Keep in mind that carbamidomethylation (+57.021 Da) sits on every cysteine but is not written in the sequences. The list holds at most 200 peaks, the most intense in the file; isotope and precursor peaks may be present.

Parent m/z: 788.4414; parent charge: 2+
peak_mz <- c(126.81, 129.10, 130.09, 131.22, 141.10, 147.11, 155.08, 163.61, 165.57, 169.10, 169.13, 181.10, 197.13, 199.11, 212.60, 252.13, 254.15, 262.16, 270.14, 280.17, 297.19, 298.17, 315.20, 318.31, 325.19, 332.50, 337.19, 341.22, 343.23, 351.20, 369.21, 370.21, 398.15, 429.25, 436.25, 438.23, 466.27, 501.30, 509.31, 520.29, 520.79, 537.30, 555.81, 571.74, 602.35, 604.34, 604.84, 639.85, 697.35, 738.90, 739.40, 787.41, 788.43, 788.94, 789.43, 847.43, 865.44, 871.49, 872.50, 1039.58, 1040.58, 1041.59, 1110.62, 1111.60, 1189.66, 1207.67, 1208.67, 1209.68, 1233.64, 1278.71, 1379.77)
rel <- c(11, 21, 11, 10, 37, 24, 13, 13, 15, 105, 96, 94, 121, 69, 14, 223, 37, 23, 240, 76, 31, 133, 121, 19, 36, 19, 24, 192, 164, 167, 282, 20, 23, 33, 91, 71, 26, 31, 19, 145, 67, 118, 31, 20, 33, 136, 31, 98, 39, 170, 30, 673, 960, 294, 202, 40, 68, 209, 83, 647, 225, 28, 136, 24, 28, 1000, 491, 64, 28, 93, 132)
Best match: VPTAPAPAPTATSAPVK
Certainty: high
Lower-ranked matches: none in contention
Modifications: none
Calculated mass: 1574.8668 Da
Mass error: +0.9 ppm
Bond coverage: 11 of 16
Precursor neutral mass: 1574.868 Da
Residues whose order the peaks leave open: P7-A8, P9-A11, S13-A14, P15-V16
Peak annotations:
y1-H2O	129.10
y1-NH3	130.09
int AP-CO	141.10
y1	147.11
int AP	169.10
a2	169.13
int PT-H2O	181.10
b2	197.13
int PT	199.11
int PTA-H2O	252.13
int PTA	270.14
b3-H2O	280.17
b3	298.17
int APAP	337.19
a4	341.22
y3	343.23
b4-H2O	351.20
b4	369.21
b4 isotope	370.21
y9^2	436.25
int PTAPA	438.23
b5	466.27
y5	501.30
y11^2	520.29
y11^2 isotope	520.79
b6	537.30
y12^2	555.81
y6	602.35
y13^2	604.34
y13^2 isotope	604.84
y14^2	639.85
y16^2	738.90
y16^2 isotope	739.40
y9	871.49
y9 isotope	872.50
y11	1039.58
y11 isotope	1040.58
y11 2nd isotope	1041.59
y12	1110.62
y13-H2O	1189.66
y13	1207.67
y13 isotope	1208.67
y13 2nd isotope	1209.68
b14	1233.64
y14	1278.71
y15	1379.77

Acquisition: Sample origin: Homo sapiens. The fragments were produced by HCD.